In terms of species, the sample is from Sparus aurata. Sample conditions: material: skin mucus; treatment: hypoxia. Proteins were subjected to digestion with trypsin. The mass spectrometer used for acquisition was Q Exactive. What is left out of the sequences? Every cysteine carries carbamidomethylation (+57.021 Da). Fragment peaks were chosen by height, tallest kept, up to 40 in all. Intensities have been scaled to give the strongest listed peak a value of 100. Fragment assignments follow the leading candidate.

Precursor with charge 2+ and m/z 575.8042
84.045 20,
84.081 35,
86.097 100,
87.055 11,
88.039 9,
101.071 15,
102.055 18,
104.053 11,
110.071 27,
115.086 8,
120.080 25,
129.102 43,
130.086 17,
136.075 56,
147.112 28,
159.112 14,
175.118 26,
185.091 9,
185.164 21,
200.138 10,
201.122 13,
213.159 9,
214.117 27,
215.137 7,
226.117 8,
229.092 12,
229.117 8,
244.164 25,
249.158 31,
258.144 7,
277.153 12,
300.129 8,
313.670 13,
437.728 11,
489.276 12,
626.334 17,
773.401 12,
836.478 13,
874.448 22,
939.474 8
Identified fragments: 175.118 -> y1 +R, 489.276 -> y4 +NTV, 626.334 -> y5 +H, 313.670 -> y5²⁺, 773.401 -> y6 +F, 874.448 -> y7 +T, 437.728 -> y7²⁺, 277.153 -> b2 +YL, 249.158 -> a2, 201.122 -> int(TV), 215.137 -> int(LT), 86.097 -> immonium L/I, 87.055 -> immonium N, 110.071 -> immonium H, 120.080 -> immonium F, 136.075 -> immonium Y
Suggested sequence: YLTFHNTVR 0.99
Mods: none | Formula: C53H79N15O14 | Bond coverage: 5 of 8 | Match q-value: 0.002 | Stretches of unproven order: Y1-L2, N6-V8